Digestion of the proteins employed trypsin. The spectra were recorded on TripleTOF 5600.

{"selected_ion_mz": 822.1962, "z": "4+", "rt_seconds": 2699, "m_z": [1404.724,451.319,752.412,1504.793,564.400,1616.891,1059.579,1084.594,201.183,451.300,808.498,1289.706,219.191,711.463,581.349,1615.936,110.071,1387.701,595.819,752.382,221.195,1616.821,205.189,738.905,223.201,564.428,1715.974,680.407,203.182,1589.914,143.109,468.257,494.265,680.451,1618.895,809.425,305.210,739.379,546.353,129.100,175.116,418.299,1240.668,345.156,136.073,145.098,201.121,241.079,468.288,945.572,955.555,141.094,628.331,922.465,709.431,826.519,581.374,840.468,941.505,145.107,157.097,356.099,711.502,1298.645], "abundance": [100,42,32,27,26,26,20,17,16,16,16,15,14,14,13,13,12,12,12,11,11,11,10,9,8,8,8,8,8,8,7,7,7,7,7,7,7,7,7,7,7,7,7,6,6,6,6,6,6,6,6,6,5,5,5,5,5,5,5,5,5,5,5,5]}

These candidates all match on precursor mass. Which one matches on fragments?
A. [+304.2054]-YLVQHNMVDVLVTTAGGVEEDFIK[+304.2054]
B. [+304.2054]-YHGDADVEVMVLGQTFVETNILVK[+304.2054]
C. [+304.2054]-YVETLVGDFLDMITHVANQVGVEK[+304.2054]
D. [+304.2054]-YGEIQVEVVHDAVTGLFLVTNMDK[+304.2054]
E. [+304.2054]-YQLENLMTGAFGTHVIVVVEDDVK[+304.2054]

Answer A: [+304.2054]-YLVQHNMVDVLVTTAGGVEEDFIK[+304.2054]. For the b and y ions, the match counts are 15 for A, 1 for B, 1 for C, 2 for D and 2 for E.

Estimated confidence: 98%
Fragment ions:
1404.724 b9
451.319 y1
752.412 b10^2+
564.400 y2
1616.891 b11
1059.579 b6
1084.594 y6
808.498 b4
1289.706 b8
711.463 y3
581.349 b2
110.071 immonium H
1387.701 b9-NH3
595.819 b7^2+
1715.974 b12
1240.668 y8
955.555 y5
157.097 internal GV